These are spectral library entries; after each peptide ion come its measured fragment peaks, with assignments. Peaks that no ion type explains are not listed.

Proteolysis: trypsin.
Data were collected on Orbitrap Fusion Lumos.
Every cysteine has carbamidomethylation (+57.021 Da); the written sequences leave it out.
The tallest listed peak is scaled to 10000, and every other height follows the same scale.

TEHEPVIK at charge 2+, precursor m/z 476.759
102.055=405 Imm-E
110.071=2275 Imm-H
129.102=3411 y1-H2O
130.086=3115 y1-NH3
147.113=4573 y1
169.132=226 internal PV-CO
197.128=837 internal PV
203.103=3005 a2
231.096=738 b2
239.114=493 internal EH-CO
249.097=942 internal EH-H2O
260.197=1764 y2
267.109=2893 internal EH
310.213=492 internal PVI
350.147=472 b3-H2O
359.267=288 y3
368.154=2466 b3
396.151=348 internal EHE
426.233=640 y7++
456.317=5107 y4
463.230=1682 internal HEPV
479.185=495 b4-H2O
497.197=4431 b4
567.349=999 y5-H2O
585.360=1061 y5
594.251=878 b5
675.310=509 b6-H2O
693.318=3235 b6
722.418=10000 y6
806.402=548 b7
833.450=1418 y7-H2O
Confidence: near certain

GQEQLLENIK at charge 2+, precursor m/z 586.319
101.071=439 Imm-Q
102.055=273 Imm-E
129.102=900 y1-H2O
130.086=1055 y1-NH3
147.113=2230 y1
158.092=478 a2
169.061=6152 b2-NH3
186.087=8662 b2
199.181=247 internal LL-CO
200.139=661 internal NI-CO
214.154=202 internal QL-CO
226.082=179 internal EN-H2O
227.176=404 internal LL
228.134=248 internal NI
230.112=161 internal QE-CO
240.097=1757 internal QE-H2O
242.149=346 internal QL
242.187=149 y2-H2O
243.133=629 internal LE
244.092=871 internal EN
258.108=1661 internal QE
260.196=1399 y2
297.119=556 b3-H2O
298.103=1846 b3-NH3
315.130=2510 b3
353.181=1768 internal EQL-H2O
355.233=300 internal QLL
357.216=748 y3-NH3
371.191=858 internal EQL
374.239=4214 y3
426.160=942 b4-NH3
443.188=346 b4
470.260=1443 internal LLEN
484.278=461 internal EQLL
485.273=1708 y4-H2O
503.282=6528 y4
539.247=246 b5-NH3
556.268=515 b5
599.342=367 y5-NH3
616.365=10000 y5
652.329=223 b6-NH3
712.419=282 y6-NH3
729.449=8101 y6
839.498=1357 y7-H2O
840.480=3887 y7-NH3
857.507=3787 y7
968.535=2188 y8-H2O
986.550=8530 y8
1096.595=911 y9-H2O
Confidence: near certain